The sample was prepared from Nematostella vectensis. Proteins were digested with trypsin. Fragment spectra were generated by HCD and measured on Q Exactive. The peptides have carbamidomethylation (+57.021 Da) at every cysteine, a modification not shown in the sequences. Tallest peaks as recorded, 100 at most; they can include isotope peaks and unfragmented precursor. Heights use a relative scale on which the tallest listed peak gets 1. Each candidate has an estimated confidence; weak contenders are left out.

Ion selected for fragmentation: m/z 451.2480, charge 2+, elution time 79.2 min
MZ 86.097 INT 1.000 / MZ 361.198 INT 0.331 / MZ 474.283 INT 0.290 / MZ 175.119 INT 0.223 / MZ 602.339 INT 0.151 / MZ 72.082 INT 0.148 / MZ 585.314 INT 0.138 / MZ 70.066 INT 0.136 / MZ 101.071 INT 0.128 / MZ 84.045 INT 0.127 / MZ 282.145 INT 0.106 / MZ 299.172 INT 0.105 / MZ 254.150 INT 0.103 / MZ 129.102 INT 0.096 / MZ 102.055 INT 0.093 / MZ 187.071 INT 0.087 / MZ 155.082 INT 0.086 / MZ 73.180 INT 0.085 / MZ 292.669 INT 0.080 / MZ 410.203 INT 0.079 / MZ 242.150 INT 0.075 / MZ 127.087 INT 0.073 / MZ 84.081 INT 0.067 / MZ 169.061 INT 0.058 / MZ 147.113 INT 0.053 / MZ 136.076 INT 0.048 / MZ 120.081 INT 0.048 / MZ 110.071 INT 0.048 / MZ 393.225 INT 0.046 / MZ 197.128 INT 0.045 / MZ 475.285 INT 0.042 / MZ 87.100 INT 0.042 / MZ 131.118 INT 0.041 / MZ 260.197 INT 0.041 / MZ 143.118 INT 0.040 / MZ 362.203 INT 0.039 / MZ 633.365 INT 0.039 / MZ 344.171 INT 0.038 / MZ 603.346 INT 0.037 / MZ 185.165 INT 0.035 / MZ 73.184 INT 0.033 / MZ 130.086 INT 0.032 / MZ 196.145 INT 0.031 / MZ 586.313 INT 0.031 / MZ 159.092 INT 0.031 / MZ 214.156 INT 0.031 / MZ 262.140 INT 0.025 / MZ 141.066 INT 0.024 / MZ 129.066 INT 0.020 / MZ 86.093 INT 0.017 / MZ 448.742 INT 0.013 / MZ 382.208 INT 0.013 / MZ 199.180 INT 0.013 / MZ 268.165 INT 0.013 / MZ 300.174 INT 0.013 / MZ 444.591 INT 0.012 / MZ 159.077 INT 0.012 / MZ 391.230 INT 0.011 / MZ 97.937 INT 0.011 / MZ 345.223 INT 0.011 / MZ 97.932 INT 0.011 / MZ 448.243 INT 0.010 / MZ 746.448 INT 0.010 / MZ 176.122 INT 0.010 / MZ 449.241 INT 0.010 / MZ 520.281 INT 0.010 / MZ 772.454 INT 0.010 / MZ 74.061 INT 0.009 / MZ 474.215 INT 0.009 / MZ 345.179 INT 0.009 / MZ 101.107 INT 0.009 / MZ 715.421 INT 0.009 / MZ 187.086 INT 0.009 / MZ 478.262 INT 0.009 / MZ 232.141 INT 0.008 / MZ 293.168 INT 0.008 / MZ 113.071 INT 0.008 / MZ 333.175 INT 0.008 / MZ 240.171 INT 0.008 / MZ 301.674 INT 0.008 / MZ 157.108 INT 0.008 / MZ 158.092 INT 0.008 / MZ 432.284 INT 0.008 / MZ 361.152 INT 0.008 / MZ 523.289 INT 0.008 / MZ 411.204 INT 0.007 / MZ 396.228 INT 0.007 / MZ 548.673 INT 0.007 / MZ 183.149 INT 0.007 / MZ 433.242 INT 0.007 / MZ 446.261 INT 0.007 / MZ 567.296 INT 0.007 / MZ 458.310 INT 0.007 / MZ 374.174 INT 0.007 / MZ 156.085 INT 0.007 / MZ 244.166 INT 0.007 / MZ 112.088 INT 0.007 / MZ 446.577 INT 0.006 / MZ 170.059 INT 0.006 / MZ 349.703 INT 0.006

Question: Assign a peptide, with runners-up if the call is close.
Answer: EGLQIWR
Est. probability: 0.99

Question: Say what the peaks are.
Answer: 84.045 (imm E-H2O), 86.097 (imm L/I), 87.100 (imm L/I M+1), 101.071 (imm Q), 102.055 (a1+), 112.088 (imm R-NH3), 157.108 (y1-H2O+), 158.092 (y1-NH3+), 159.077 (a2+), 159.092 (imm W), 169.061 (b2-H2O+), 175.119 (y1+), 176.122 (y1+ M+1), 187.071 (b2+), 214.156 (internal LQ-CO), 242.150 (internal LQ), 282.145 (b3-H2O+), 299.172 (internal GLQ), 300.174 (internal GLQ M+1), 301.674 (y4++), 344.171 (y2-NH3+), 349.703 (y5-NH3++), 361.198 (y2+), 362.203 (y2+ M+1), 410.203 (b4-H2O+), 411.204 (b4-H2O+ M+1), 474.283 (y3+), 475.285 (y3+ M+1), 523.289 (b5-H2O+), 585.314 (y4-NH3+), 586.313 (y4-NH3+ M+1), 602.339 (y4+), 603.346 (y4+ M+1), 715.421 (y5+), 772.454 (y6+)
Looks chimeric with: GPILMELK/2 at m/z 450.76, with 147.113 (y1+), 155.082 (b2+), 260.197 (y2+), 268.165 (b3+), 520.281 (y4+), 633.365 (y5+), 746.448 (y6+)